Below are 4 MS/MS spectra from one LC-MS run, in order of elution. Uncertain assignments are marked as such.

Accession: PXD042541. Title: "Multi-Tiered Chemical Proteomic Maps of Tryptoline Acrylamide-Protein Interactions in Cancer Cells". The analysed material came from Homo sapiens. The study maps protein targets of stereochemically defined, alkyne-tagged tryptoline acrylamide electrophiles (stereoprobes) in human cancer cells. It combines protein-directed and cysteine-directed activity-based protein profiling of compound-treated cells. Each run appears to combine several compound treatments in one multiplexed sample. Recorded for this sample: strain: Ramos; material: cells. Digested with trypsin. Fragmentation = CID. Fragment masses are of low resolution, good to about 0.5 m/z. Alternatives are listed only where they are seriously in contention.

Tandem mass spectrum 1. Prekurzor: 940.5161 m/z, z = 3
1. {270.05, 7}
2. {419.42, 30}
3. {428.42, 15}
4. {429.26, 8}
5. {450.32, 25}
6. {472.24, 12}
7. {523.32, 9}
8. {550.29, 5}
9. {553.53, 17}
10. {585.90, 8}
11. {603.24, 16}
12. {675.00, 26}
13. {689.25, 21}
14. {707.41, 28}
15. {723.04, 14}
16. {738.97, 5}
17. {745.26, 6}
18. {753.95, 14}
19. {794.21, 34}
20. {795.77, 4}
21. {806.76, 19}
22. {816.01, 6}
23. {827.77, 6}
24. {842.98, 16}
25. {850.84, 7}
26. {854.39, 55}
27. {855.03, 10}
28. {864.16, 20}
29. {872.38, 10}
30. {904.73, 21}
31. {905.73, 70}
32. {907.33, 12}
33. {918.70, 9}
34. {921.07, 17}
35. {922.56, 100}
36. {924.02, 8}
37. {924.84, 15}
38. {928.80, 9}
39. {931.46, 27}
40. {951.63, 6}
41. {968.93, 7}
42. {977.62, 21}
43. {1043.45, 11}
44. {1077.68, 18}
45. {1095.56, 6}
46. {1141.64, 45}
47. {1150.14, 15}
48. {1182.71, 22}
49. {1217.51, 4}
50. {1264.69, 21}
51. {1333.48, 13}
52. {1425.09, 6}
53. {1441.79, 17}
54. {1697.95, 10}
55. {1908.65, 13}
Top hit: no reliable match

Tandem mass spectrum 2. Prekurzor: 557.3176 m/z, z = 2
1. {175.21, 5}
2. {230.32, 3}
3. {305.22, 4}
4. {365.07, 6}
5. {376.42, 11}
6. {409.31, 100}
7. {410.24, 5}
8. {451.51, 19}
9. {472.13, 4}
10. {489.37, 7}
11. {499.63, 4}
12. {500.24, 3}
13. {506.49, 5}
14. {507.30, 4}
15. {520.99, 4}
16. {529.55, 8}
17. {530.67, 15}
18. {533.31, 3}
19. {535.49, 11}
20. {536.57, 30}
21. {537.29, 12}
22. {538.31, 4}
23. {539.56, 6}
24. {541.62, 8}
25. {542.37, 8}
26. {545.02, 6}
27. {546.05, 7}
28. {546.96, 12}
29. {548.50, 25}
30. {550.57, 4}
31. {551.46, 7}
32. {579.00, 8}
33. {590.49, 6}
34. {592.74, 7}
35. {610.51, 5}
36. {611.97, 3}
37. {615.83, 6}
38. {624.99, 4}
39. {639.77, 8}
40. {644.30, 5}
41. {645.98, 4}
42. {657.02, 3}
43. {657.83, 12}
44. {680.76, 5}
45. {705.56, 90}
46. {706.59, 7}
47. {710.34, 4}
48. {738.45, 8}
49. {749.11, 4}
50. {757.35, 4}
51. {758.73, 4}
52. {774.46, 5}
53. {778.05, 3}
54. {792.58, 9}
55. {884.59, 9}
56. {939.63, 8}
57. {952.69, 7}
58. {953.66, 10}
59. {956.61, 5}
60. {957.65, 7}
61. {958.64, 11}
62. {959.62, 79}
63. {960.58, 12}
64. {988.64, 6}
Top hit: [+304.2071]-ALTDSFR (prob. 0.75)
Ion assignments: 175.21 y(1); 409.31 y(3); 738.45 y(6); 376.42 b(1); 489.37 b(2); 590.49 b(3); 705.56 b(4); 792.58 b(5); 939.63 b(6); 774.46 b(5)-H2O; 548.50 p-H2O 2+; 410.24 y(3) 13C; 706.59 b(4) 13C

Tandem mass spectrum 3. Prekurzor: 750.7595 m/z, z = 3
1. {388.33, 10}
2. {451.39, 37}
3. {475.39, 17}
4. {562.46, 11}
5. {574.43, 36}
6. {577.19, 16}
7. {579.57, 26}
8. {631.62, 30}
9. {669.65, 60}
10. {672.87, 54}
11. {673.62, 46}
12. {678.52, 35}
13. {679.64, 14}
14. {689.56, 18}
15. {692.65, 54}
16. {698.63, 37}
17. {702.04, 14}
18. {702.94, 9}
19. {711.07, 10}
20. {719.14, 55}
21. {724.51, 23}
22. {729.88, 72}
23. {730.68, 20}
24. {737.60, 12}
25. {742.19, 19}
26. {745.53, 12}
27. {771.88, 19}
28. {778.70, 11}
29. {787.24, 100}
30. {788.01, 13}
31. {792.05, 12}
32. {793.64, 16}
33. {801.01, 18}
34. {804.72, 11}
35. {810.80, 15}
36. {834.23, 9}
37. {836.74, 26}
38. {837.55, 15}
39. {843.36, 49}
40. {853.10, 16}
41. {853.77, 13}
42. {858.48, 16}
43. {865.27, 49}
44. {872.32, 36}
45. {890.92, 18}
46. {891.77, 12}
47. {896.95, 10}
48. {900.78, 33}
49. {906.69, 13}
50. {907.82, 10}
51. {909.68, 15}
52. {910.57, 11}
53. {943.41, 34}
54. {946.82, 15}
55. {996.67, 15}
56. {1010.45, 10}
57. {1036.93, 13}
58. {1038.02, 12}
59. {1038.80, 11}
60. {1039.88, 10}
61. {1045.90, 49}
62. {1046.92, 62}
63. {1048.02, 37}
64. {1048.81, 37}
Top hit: [+304.2071]-LRVPGC[+57.0215]NQDLDVQK[+304.2071] (prob. 0.65)
Ion assignments: 451.39 y(1); 579.57 y(2); 678.52 y(3); 793.64 y(4); 906.69 y(5); 574.43 b(2); 672.87 b(9) 2+; 729.88 b(10) 2+; 787.24 b(11) 2+; 836.74 b(12) 2+; 900.78 b(13) 2+; 562.46 y(2)-NH3; 679.64 y(3) 13C

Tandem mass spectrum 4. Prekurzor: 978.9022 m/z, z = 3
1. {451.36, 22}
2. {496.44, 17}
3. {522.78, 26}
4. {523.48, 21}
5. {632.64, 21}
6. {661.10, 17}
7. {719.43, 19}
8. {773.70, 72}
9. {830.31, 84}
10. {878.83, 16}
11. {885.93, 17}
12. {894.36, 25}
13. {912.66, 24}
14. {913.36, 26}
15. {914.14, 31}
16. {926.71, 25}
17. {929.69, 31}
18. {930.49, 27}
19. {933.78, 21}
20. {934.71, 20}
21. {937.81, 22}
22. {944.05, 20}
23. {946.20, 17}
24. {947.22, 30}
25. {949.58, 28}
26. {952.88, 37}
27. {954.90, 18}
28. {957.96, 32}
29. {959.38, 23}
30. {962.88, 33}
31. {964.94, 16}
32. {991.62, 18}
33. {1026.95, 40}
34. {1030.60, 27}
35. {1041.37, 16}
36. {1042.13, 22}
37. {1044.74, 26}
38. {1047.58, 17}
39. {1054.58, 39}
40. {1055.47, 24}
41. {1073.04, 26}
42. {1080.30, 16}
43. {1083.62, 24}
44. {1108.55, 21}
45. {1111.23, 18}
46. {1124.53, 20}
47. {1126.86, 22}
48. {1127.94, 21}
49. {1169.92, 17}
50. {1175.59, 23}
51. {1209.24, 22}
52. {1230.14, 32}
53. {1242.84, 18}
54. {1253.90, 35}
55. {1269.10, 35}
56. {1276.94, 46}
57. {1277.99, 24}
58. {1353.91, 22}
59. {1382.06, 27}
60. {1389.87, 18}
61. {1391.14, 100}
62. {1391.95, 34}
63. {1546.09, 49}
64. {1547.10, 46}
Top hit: [+304.2071]-TILSNQTVDIPENVDITLK[+304.2071]GR (prob. 0.45)
Ion assignments: 991.62 y(6); 496.44 y(6) 2+; 1546.09 y(11); 773.70 y(11) 2+; 830.31 y(12) 2+; 1108.55 y(17) 2+; 719.43 b(4); 1276.94 b(9); 1389.87 b(10); 1277.99 b(9) 13C; 1547.10 y(11) 13C